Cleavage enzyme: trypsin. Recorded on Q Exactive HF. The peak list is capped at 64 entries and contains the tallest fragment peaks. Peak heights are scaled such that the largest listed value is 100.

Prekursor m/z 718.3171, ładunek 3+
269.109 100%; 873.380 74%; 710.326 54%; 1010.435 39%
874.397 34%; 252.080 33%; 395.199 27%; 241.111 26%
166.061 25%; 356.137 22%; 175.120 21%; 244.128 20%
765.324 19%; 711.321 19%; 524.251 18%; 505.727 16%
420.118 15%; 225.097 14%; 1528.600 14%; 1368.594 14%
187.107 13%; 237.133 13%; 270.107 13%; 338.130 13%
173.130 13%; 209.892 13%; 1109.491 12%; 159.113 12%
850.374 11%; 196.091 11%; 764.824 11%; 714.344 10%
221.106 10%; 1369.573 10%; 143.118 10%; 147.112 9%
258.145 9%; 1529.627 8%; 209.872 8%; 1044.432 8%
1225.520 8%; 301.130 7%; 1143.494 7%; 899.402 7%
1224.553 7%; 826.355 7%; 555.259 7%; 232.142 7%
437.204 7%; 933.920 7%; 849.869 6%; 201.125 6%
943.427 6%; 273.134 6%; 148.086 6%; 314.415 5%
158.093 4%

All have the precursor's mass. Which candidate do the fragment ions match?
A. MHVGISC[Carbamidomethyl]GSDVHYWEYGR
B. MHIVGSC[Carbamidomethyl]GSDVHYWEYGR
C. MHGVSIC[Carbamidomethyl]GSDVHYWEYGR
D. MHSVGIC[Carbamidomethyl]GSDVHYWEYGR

Candidate D: MHSVGIC[Carbamidomethyl]GSDVHYWEYGR.

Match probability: 0.99
Ions assigned:
158.093 → y(1)-NH3
159.113 → int SV-CO
175.120 → y(1)
187.107 → int SV
225.097 → int HS
232.142 → y(2)
237.133 → int VH
241.111 → a(2)
244.128 → int SVG
269.109 → b(2)
273.134 → int HY-CO
301.130 → int HY
338.130 → b(3)-H2O
356.137 → b(3)
395.199 → y(3)
420.118 → int C[Carbamidomethyl]GSD
437.204 → y(6)++
505.727 → y(7)++
524.251 → y(4)
555.259 → y(8)++
710.326 → y(5)
764.824 → y(12)++
765.324 → y(12)++ iso1
849.869 → y(14)++
850.374 → y(14)++ iso1
873.380 → y(6)
899.402 → y(15)++
933.920 → y(16)-H2O++
1010.435 → y(7)
1044.432 → b(10)
1143.494 → b(11)
1224.553 → y(9)
1368.594 → y(11)
1528.600 → y(12)